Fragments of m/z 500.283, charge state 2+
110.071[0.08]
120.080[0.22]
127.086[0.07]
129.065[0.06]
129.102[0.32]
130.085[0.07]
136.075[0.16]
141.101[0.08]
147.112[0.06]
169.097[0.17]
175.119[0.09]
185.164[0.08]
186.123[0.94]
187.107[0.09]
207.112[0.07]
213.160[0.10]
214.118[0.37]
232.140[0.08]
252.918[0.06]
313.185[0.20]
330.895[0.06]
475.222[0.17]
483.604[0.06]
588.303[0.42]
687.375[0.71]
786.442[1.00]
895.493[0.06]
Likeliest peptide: NVVVLNEGR
P(correct): 0.99
Modifications: none | Molecular formula: C42H74N14O14 | Backbone bonds with an ion: 6 of 8 | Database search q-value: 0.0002 | Protein match: Regulatory protein LuxO (luxO, Q9KT84) | Organism: Vibrio cholerae | Neutral mass: 998.551 Da | Residues whose order the peaks leave open: N1-V2, N6-E7
Matched peaks:
110.071[0.08] = ?
120.080[0.22] = ?
127.086[0.07] = ?
129.065[0.06] = ?
129.102[0.32] = ?
130.085[0.07] = ?
136.075[0.16] = ?
141.101[0.08] = ?
147.112[0.06] = ?
169.097[0.17] = ?
175.119[0.09] = y1
185.164[0.08] = int(VL-28)
186.123[0.94] = a2
187.107[0.09] = ?
207.112[0.07] = ?
213.160[0.10] = int(VL)
214.118[0.37] = b2
232.140[0.08] = y2
252.918[0.06] = ?
313.185[0.20] = b3
330.895[0.06] = ?
475.222[0.17] = y4
483.604[0.06] = ?
588.303[0.42] = y5
687.375[0.71] = y6
786.442[1.00] = y7
895.493[0.06] = ?

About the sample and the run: The sample derives from Vibrio cholerae O1 biovar El Tor str. N16961. Conditions of this sample: material: cell lysate immunoprecipitate; genotype: wild type with SPA-tagged vcdP over-expression plasmid; treatment: anti-FLAG pull-down; medium: LB; time: mid-log phase. Cleavage enzyme: trypsin. The measurements used Q Exactive Plus as the mass spectrometer and HCD for fragmentation.